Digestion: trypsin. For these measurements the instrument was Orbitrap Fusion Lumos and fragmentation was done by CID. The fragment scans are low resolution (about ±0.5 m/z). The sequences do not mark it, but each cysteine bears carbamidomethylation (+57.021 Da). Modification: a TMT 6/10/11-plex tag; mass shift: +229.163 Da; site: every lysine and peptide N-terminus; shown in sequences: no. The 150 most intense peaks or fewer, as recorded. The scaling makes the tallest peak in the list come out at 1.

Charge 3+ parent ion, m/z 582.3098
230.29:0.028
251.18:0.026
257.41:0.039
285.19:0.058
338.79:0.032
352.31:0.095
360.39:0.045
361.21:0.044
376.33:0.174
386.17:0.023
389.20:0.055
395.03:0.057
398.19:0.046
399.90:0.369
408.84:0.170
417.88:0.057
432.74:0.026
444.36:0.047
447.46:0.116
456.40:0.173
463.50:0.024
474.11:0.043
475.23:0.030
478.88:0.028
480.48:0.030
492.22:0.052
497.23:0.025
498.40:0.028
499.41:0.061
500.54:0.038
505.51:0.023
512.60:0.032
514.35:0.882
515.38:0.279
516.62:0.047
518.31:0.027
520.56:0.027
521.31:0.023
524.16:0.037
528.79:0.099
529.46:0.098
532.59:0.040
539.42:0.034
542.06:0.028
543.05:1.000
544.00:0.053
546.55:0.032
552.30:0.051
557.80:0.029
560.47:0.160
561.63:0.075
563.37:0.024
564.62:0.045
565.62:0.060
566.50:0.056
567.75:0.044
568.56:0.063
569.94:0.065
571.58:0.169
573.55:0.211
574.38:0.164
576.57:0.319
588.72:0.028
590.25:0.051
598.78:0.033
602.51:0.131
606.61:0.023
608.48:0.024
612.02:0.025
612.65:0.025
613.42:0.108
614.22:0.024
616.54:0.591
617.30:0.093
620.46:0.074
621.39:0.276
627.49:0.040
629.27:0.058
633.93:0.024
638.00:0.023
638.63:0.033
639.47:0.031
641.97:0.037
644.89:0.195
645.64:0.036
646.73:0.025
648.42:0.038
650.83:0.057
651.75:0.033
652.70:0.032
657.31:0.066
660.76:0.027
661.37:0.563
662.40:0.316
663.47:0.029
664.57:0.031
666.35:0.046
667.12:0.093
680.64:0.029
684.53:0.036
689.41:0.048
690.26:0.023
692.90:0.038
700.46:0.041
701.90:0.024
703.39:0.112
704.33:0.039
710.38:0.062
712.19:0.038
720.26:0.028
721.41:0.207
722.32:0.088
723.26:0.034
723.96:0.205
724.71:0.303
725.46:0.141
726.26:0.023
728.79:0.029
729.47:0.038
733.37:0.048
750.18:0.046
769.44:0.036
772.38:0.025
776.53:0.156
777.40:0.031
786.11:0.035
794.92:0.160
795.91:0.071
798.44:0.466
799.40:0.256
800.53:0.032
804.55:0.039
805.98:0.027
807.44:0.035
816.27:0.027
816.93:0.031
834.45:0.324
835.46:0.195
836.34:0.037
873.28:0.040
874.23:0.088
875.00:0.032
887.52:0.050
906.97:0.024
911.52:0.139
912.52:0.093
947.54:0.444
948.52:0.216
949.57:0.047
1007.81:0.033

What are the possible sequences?
MMQTILHFPQNR
Assignment confidence: 0.99

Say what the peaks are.
399.90 y_6++, 456.40 y_7++, 514.35 y_4, 515.38 y_4 13C, 543.05 b_7++, 576.57 prec-H2O+++, 616.54 b_8++, 661.37 y_5, 662.40 y_5 13C, 703.39 b_4-H2O, 721.41 b_4, 722.32 b_4 13C, 798.44 y_6, 799.40 y_6 13C, 834.45 b_5, 835.46 b_5 13C, 911.52 y_7, 912.52 y_7 13C, 947.54 b_6, 948.52 b_6 13C

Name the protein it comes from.
Nucleolar pre-ribosomal-associated protein 1 (URB1, O60287), residues 1602 to 1613.